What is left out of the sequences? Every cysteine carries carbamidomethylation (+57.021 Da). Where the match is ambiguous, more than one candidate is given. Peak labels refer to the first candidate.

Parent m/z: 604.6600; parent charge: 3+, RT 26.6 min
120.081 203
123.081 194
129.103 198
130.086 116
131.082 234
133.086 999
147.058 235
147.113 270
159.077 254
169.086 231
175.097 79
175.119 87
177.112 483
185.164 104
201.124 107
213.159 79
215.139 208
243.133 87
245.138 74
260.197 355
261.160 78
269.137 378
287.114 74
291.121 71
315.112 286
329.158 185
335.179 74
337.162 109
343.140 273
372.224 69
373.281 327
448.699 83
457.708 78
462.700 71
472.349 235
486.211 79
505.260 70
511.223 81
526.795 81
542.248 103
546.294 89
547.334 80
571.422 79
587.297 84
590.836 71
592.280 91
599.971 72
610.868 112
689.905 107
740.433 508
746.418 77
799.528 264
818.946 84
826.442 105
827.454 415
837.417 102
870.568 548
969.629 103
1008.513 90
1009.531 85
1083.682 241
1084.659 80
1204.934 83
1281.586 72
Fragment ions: y1-H2O 129.103 | y1-NH3 130.086 | y1 147.113 | y2 260.197 | b3-H2O 315.112 | y3 373.281 | b9-H2O²⁺ 462.700 | y4 472.349 | y5 571.422 | y11²⁺ 610.868 | y13²⁺ 689.905 | y14²⁺ 740.433 | y7 799.528 | y8 870.568 | y9 969.629 | y10 1083.682
ID: [Carbamyl]-GTMTTGHNVADLVVILK
Certainty: 0.99
Formula: C78H134N22O25S; Mass error: -1.6 ppm; Intensity explained: 35%; Backbone bonds with an ion: 12 of 16; Source protein: Interleukin enhancer-binding factor 2 (ILF2, Q12905); Protein positions: 111-127; Taxon: Homo sapiens

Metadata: This one is from Homo sapiens. The sample: run type: fraction series; strain: HEK293; material: cells; fraction: 16. Proteins were proteolysed with trypsin. MS/MS fragmentation: HCD.